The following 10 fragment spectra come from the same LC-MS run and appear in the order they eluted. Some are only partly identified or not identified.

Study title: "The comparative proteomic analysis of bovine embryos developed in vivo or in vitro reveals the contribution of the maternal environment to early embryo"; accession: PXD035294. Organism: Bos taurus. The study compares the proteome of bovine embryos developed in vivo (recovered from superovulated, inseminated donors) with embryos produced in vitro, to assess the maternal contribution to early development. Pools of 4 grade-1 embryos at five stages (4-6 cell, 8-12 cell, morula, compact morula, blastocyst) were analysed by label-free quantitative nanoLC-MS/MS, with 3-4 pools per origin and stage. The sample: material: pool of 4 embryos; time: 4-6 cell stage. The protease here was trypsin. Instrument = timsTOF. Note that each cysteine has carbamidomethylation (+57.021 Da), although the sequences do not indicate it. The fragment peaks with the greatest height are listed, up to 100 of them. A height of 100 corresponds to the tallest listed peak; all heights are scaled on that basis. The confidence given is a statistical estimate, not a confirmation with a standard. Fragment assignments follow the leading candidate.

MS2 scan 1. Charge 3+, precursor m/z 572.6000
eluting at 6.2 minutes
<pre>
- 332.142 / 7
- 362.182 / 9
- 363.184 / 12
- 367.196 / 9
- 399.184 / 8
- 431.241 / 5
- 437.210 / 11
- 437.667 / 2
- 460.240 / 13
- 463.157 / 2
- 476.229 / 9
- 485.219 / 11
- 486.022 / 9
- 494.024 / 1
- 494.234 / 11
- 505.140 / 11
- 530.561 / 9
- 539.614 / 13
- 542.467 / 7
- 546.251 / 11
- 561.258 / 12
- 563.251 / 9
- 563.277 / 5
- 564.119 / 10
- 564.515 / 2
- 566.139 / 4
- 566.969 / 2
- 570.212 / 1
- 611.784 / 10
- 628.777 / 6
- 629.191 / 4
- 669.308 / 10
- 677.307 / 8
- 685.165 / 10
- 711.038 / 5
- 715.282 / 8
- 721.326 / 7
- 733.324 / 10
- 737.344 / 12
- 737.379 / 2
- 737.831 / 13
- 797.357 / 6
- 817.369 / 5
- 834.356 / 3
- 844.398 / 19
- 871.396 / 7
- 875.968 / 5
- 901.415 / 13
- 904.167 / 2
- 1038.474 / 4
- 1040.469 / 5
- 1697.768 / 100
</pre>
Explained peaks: 844.40 [y8], 460.24 [y4], 901.42 [y9], 363.18 [y3], 737.34 [y14²⁺], 485.22 [b9²⁺], 494.23 [b4], 611.78 [y12²⁺], 476.23 [b4-H2O], 563.25 [b5-H2O], 362.18 [b3-H2O], 399.18 [b7-H2O²⁺], 677.31 [b13²⁺], 628.78 [b12²⁺], 797.36 [b7-H2O], 1040.47 [b10], 1038.47 [y10]
Possible identities: {"ELHNSPHGPASEPSEK": "high, 90%"}
Theoretical neutral mass: 1714.7911 Da; Bond coverage: 9 of 15; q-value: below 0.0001

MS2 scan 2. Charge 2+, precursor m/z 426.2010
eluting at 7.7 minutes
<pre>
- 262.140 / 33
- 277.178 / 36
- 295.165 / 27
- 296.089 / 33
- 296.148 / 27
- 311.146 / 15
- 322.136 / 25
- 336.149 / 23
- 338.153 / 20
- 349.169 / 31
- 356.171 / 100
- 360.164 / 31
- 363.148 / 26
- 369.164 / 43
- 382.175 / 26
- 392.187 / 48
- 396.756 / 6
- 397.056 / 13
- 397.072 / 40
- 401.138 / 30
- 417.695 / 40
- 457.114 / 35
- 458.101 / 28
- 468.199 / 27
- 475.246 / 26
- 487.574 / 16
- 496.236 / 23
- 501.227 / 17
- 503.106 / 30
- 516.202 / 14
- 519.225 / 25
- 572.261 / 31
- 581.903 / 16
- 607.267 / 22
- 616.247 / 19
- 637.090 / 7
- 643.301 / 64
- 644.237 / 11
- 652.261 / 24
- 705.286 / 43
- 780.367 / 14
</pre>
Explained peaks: 356.17 [b3], 643.30 [y5], 705.29 [b6], 417.70 [precursor-NH3²⁺], 262.14 [y2], 349.17 [y3], 572.26 [b5-H2O], 382.18 [y6-NH3²⁺], 496.24 [y4], 338.15 [b3-H2O], 780.37 [y6]
Possible identities: {"AHFFSDK": "very high, 99%"}
Theoretical neutral mass: 850.3974 Da; Bond coverage: 6 of 6; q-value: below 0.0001

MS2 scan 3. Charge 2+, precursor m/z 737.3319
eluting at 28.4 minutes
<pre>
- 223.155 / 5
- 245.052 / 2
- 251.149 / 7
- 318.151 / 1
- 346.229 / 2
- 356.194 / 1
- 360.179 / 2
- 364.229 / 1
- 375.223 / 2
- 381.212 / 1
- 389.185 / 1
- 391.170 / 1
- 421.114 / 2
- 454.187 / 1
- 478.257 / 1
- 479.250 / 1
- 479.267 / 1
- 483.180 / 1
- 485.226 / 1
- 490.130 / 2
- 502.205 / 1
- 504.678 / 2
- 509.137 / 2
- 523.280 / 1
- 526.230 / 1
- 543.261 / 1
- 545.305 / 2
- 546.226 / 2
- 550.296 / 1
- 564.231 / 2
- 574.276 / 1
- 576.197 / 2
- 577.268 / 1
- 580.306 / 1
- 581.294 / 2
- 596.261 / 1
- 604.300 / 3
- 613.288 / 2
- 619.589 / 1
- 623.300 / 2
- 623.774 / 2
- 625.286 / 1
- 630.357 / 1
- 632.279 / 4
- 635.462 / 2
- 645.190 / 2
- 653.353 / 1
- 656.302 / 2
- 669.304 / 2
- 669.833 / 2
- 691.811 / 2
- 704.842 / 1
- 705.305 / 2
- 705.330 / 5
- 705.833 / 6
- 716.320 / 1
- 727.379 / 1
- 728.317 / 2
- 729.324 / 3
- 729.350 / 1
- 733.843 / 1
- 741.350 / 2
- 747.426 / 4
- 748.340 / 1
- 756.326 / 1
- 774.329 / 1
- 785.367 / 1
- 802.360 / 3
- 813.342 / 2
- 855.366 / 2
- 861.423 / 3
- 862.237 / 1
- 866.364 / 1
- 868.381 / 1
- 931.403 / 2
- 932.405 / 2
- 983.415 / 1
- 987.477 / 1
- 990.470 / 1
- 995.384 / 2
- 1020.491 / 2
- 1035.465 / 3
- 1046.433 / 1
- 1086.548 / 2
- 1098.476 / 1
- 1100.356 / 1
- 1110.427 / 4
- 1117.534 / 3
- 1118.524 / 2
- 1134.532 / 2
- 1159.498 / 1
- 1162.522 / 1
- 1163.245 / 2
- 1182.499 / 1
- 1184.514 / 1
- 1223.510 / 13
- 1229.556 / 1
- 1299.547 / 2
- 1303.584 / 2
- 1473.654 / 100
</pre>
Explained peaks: 1473.65 [precursor], 1223.51 [y10], 251.15 [b2], 705.83 [precursor-CH4SO²⁺ iso1], 223.16 [a2], 705.33 [precursor-CH4SO²⁺], 1110.43 [y9], 802.36 [y7-CH4SO], 604.30 [y5], 728.32 [precursor-H2O²⁺], 346.23 [b3-H2O], 995.38 [y8], 932.41 [y8-CH4SO iso1], 1299.55 [b11], 931.40 [y8-CH4SO], 866.36 [y7], 1046.43 [y9-CH4SO], 1184.51 [b10], 479.27 [b4], 364.23 [b3]
Possible identities: {"HLIDEM[Oxidation]DLNSDR": "very high, 99%"}
Theoretical neutral mass: 1472.6566 Da; Bond coverage: 7 of 11; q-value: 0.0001
Apparently also in the isolation window: NLQQELETQNEK (2+, m/z 737.36): 613.29 [b5], 748.34 [y6], 861.42 [y7], 990.47 [y8], 1118.52 [y9]

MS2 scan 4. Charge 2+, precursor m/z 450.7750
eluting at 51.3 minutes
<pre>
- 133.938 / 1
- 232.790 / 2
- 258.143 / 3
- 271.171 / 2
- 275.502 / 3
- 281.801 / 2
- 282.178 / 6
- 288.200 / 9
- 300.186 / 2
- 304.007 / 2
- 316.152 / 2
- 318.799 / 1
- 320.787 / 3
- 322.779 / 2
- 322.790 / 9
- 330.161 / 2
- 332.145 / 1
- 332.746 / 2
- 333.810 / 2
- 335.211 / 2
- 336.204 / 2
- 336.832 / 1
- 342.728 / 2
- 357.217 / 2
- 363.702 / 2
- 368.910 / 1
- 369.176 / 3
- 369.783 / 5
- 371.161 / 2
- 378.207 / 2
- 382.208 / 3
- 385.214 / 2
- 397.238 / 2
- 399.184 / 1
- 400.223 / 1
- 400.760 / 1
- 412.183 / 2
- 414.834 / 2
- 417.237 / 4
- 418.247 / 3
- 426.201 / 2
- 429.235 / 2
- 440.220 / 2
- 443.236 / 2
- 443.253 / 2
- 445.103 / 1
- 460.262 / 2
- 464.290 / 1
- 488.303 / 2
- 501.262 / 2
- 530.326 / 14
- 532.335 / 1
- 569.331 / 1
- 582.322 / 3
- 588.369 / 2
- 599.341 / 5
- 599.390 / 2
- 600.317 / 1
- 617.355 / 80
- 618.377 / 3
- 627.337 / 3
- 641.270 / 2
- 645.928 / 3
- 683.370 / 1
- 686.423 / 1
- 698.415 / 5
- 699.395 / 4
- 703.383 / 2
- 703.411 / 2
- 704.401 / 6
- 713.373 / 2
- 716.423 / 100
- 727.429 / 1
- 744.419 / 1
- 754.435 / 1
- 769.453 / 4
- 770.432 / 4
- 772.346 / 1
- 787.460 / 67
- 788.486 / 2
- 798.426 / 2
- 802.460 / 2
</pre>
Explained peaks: 716.42 [y6], 617.36 [y5], 787.46 [y7], 530.33 [y4], 288.20 [y2], 599.34 [y5-H2O], 698.42 [y6-H2O], 699.40 [y6-NH3], 770.43 [y7-NH3], 417.24 [y3], 769.45 [y7-H2O], 258.14 [internal AVS], 271.17 [y2-NH3], 330.16 [internal SLE]
Possible identities: {"IAVSLELR": "very high, 99%"}
Theoretical neutral mass: 899.5440 Da; Bond coverage: 6 of 7; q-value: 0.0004

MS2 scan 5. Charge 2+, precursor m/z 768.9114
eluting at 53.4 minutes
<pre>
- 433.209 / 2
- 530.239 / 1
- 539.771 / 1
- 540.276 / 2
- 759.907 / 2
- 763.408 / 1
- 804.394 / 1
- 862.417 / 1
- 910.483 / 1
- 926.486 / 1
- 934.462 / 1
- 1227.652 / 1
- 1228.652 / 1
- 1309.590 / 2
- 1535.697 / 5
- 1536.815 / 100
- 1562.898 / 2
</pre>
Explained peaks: 759.91 [precursor-H2O²⁺], 926.49 [b8], 1228.65 [b11 iso1], 910.48 [y8], 1227.65 [b11]
Possible identities: {"ELIRDEGITSLYK": "high, 90%"}
Theoretical neutral mass: 1535.8195 Da; Bond coverage: 3 of 12; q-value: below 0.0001

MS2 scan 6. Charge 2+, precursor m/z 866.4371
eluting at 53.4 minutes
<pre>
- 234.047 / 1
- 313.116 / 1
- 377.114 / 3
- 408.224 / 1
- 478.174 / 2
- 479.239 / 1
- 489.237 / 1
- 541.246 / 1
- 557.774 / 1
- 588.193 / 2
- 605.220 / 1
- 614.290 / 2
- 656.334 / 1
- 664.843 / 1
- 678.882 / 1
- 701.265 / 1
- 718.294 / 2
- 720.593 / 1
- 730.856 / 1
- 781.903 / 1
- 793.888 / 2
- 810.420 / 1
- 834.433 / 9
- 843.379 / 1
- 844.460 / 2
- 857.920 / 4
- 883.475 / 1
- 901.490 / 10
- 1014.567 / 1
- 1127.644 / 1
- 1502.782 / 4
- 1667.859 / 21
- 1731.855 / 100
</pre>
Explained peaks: 1731.86 [precursor], 901.49 [y8], 834.43 [precursor-CH4SO²⁺], 1502.78 [y13], 857.92 [precursor-NH3²⁺], 377.11 [b3], 844.46 [y7], 718.29 [b6], 588.19 [b5-NH3], 883.48 [y8-H2O], 1014.57 [y9], 605.22 [b5], 1127.64 [y10], 701.27 [b6-NH3]
Possible identities: {"NDM[Oxidation]VELLGPRPFAEK": "high, 90%"}
Theoretical neutral mass: 1730.8662 Da; Bond coverage: 6 of 14; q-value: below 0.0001

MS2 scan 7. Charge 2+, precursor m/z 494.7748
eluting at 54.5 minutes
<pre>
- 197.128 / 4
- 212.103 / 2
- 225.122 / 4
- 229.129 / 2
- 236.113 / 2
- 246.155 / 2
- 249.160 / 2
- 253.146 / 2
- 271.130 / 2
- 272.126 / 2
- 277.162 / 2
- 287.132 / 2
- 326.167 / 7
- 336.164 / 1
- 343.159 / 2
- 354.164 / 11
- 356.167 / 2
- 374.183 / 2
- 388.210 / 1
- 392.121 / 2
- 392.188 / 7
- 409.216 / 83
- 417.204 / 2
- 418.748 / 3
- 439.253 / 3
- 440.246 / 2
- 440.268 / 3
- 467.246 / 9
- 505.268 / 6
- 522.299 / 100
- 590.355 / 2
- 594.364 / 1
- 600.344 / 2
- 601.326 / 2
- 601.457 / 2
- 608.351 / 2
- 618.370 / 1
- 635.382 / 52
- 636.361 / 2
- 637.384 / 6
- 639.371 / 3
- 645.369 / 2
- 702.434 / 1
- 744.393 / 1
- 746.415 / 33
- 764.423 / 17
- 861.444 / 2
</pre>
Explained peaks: none
Possible identities: unassigned

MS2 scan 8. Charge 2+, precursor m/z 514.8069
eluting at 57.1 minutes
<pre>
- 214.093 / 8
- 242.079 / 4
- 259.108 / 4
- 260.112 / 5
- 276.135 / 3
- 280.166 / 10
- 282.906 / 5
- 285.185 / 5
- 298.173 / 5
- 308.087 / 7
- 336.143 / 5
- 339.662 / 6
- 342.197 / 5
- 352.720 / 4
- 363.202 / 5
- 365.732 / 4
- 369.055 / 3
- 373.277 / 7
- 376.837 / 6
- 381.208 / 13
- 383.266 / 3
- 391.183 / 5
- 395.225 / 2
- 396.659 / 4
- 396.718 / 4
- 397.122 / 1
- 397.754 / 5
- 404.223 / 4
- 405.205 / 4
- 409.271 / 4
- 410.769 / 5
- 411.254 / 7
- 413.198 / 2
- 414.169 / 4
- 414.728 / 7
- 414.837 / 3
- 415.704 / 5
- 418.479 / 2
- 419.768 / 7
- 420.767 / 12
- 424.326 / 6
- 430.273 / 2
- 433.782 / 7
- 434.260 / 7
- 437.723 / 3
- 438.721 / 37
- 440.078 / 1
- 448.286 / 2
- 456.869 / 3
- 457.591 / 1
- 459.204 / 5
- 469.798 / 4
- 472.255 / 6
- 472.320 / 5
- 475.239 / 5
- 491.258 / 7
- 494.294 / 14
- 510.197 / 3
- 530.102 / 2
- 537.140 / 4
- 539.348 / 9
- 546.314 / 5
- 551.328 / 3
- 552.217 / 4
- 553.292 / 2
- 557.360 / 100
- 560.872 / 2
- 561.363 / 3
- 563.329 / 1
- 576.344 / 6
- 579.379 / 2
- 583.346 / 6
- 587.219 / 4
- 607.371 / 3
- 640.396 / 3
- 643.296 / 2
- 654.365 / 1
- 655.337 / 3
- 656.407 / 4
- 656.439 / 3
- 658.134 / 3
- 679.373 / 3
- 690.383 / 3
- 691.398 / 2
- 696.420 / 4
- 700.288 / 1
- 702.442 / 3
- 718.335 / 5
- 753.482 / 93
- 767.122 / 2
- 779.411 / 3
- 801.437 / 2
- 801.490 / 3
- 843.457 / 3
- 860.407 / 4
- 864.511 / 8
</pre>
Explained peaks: 557.36 [y5], 753.48 [y7], 494.29 [internal PVPSI], 280.17 [internal PSI-H2O], 539.35 [y5-H2O], 864.51 [b8-H2O], 373.28 [y3], 472.26 [b4], 298.17 [internal PSI], 259.11 [b2-NH3], 276.14 [b2], 656.44 [y6]
Possible identities: {"FQPVPSILK": "high, 95%"}
Theoretical neutral mass: 1027.6066 Da; Bond coverage: 4 of 8; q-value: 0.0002

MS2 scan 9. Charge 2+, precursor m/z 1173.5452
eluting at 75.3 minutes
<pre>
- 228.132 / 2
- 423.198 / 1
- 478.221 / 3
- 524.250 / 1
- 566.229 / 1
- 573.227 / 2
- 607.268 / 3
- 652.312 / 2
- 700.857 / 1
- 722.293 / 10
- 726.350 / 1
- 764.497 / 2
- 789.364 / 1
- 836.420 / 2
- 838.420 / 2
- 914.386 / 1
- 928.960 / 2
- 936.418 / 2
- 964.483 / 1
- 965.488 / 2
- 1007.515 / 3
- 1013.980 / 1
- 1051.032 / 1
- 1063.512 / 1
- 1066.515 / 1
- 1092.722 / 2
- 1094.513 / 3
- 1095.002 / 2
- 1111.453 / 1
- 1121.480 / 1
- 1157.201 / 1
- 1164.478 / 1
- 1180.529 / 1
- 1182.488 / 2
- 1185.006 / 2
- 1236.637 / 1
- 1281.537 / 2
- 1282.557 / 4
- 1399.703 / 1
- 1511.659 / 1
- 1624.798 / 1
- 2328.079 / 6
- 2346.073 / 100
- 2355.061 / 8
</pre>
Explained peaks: 2346.07 [precursor], 722.29 [b7], 478.22 [b5], 607.27 [b6], 1094.51 [y19²⁺], 836.42 [y7], 652.31 [y5], 1182.49 [b11], 1281.54 [b12], 1624.80 [y14], 1111.45 [b10], 423.20 [y3], 524.25 [y4], 964.48 [y8], 1164.48 [b11-H2O]
Possible identities: {"ASYGVEDPEYAVTQLAQTTM[Oxidation]R": "very high, 99%"}
Theoretical neutral mass: 2345.0845 Da; Bond coverage: 12 of 20; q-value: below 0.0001

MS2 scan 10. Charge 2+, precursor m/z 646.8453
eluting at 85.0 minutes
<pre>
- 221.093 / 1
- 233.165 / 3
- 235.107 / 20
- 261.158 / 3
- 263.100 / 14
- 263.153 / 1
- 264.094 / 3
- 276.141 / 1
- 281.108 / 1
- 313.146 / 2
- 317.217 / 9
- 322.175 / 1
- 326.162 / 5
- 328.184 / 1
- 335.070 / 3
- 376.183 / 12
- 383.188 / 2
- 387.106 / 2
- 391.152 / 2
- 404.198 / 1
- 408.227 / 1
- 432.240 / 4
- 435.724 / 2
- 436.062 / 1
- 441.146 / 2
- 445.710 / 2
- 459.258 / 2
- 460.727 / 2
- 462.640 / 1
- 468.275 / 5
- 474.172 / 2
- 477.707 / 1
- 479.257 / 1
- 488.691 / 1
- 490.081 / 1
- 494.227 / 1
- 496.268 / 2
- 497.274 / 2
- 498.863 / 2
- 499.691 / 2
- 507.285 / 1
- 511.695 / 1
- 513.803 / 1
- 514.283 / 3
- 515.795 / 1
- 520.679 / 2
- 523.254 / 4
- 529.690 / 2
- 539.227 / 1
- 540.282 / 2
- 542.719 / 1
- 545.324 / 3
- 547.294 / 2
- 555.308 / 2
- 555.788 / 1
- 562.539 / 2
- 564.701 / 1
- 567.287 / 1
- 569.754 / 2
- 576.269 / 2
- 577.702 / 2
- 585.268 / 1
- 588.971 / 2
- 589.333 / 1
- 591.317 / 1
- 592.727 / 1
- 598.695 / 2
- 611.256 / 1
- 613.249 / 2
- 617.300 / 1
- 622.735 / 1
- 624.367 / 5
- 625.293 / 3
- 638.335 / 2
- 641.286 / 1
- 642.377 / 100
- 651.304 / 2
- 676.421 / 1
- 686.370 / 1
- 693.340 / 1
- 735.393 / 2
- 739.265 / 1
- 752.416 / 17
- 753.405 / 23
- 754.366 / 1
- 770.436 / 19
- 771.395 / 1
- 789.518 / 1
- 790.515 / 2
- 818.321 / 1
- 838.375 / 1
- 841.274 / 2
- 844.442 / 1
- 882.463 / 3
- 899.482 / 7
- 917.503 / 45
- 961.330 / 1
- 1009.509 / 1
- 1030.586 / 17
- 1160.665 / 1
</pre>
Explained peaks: 642.38 [y6], 917.50 [y8], 753.41 [y7-NH3], 235.11 [a2], 770.44 [y7], 752.42 [y7-H2O], 1030.59 [y9], 263.10 [b2], 376.18 [b3], 317.22 [y3], 899.48 [y8-H2O], 624.37 [y6-H2O], 432.24 [y4], 523.25 [b4], 545.32 [y5], 233.17 [internal FI-CO], 261.16 [internal FI], 651.30 [b5], 638.34 [precursor-NH3²⁺], 383.19 [internal PLDG], 459.26 [y8²⁺], 408.23 [internal FIF], 515.80 [y9²⁺], 589.33 [y10²⁺], 507.29 [y9-NH3²⁺]
Possible identities: {"DFIFQPLDGLK": "very high, 99%"}
Theoretical neutral mass: 1291.6812 Da; Bond coverage: 8 of 10; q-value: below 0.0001